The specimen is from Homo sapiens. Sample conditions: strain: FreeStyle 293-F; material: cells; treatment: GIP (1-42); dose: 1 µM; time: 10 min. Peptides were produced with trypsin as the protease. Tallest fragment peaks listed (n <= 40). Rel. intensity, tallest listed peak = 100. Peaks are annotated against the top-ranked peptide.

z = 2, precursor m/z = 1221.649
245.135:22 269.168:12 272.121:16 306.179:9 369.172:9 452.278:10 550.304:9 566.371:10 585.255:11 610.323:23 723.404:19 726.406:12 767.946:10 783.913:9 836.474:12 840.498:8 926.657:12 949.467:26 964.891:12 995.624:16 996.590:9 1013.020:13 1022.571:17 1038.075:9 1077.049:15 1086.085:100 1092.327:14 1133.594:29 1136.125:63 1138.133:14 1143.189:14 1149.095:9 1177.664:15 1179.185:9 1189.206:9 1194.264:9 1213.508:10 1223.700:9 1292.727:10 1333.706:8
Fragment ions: y20++ 1086.085 | y10 1133.594 | b6 610.323 | b7 723.404 | b2 272.121 | b8 836.474 | b3 369.172 | y12 1333.706
Possible peptides: {"(+57.02)-DVPIGAIIC(+57.02)ITVGKPEDIEAFK": "35%"}